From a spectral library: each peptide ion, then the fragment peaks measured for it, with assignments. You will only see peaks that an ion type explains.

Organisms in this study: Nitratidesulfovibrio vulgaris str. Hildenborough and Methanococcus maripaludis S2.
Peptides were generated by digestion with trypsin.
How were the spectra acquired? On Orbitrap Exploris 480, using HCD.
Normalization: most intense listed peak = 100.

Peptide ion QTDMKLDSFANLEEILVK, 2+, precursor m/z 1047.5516
#1 1039.042 | 100 <precursor-NH3++>
#2 129.103 | 40 <y1-H2O+>
#3 1377.735 | 27 <y12+>
#4 1490.820 | 25 <y13+>
#5 359.267 | 23 <y3+>
#6 811.876 | 22 <b14++>
#7 345.142 | 19 <b3+>
#8 1262.703 | 18 <y11+>
#9 246.182 | 17 <y2+>
#10 803.368 | 16 <b14-NH3++>
#11 147.113 | 15 <y1+>
#12 700.340 | 13 <b6-NH3+>
#13 1028.603 | 13 <y9+>
#14 472.353 | 13 <y4+>
#15 875.483 | 12 <y15++>
#16 717.364 | 11 <b6+>
#17 815.366 | 11 <b7-NH3+>
#18 802.873 | 10 <b14-H2O++>
#19 601.396 | 10 <y5+>
#20 1175.677 | 9 <y10+>
#21 832.392 | 9 <b7+>
#22 476.181 | 9 <b4+>
#23 809.961 | 9 <y14++>
#24 586.267 | 8 <b5-H2O+>
#25 747.855 | 8 <b13++ isotope>
#26 738.842 | 7 <b13-NH3++>
#27 747.357 | 7 <b13++>
#28 327.131 | 7 <b3-H2O+>
#29 859.920 | 7 <b15-H2O++ isotope>
#30 230.115 | 7 <b2+>
#31 674.325 | 7 <b12-NH3++>
#32 458.169 | 7 <b4-H2O+>
#33 699.352 | 6 <b6-H2O+>
#34 604.281 | 6 <b5+>
#35 372.178 | 6 <int(LEE)>
#36 814.378 | 6 <b7-H2O+>
#37 1234.552 | 5 <b11-NH3+>
#38 1618.926 | 5 <y14+>
#39 130.087 | 5 <y1-NH3+>
#40 1605.718 | 5 <b14-NH3+>
#41 868.417 | 5 <b15++>
#42 626.290 | 5 <b11++>
#43 587.253 | 5 <b5-NH3+>
#44 843.524 | 4 <y7+>
#45 328.113 | 4 <b3-NH3+>
#46 932.988 | 4 <y16++>
#47 243.135 | 4 <int(LE)>
#48 1049.459 | 4 <b9-NH3+>
#49 738.350 | 4 <b13-H2O++>
#50 916.456 | 4 <b16-NH3++>
#51 1251.588 | 4 <b11+>
#52 260.143 | 4 <int(MK)>
#53 486.221 | 4 <int(NLEE)>
#54 859.419 | 4 <b15-H2O++>
#55 459.159 | 4 <b4-NH3+>
#56 1066.499 | 3 <b9+>
#57 259.094 | 3 <int(EE)>
#58 101.071 | 3 <a1+>
#59 1364.660 | 3 <b12+>
#60 1137.521 | 3 <b10+>
#61 448.188 | 3 <a4+>
#62 617.283 | 3 <b11-H2O++>
#63 983.523 | 3 <y17++>
#64 919.434 | 3 <b8+>
How sure: 0.99